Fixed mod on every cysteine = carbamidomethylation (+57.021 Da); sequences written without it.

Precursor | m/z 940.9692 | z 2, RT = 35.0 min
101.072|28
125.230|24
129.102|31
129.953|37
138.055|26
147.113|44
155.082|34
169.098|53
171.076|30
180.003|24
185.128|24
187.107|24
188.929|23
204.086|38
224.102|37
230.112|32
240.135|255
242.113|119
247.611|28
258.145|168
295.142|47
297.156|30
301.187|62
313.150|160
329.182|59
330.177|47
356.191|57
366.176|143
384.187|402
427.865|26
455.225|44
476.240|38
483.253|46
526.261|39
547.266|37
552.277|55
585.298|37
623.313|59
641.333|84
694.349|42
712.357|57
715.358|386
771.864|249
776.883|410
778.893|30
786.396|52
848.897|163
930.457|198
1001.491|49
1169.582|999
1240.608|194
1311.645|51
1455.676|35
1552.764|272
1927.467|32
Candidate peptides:
1. VSAAPGSAAPAAGSAPAAAEEK 99%
Mods: none
Intensity explained: 80%
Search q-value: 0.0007
Taxon: Homo sapiens
Cleavage: one end was not made by the enzyme
Order taken from the database: V1-S2, P5-G6, P10-A11, G13-S14, P16-A17, A19-E21
Peak labels: 147.113: y1 +K, 476.240: y4 +AEE, 547.266: y5 +A, 715.358: y7 +PA, 786.396: y8 +A, 930.457: y10 +GS, 1001.491: y11 +A, 1169.582: y13 +PA, 585.298: y13²⁺, 1240.608: y14 +A, 1311.645: y15 +A, 1552.764: y18 +PGS, 776.883: y18²⁺, 187.107: b2 +VS, 258.145: b3 +A, 329.182: b4 +A, 483.253: b6 +PG, 641.333: b8 +SA, 712.357: b9 +A, 129.102: y1-H2O, 169.098: b2-H2O, 240.135: b3-H2O, 552.277: b7-H2O, 623.313: b8-H2O, 694.349: b9-H2O, 301.187: a4, 155.082: int(PG), 224.102: int(PGS-H2O), 230.112: int(SAA), 242.113: int(PGS), 297.156: int(AAPG), 313.150: int(APGS), 384.187: int(PGSAA), 455.225: int(PAAGSA)

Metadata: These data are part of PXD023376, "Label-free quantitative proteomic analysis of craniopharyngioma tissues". The sample under study is from Homo sapiens. Digestion protease: trypsin. Acquired on Q Exactive Plus with HCD.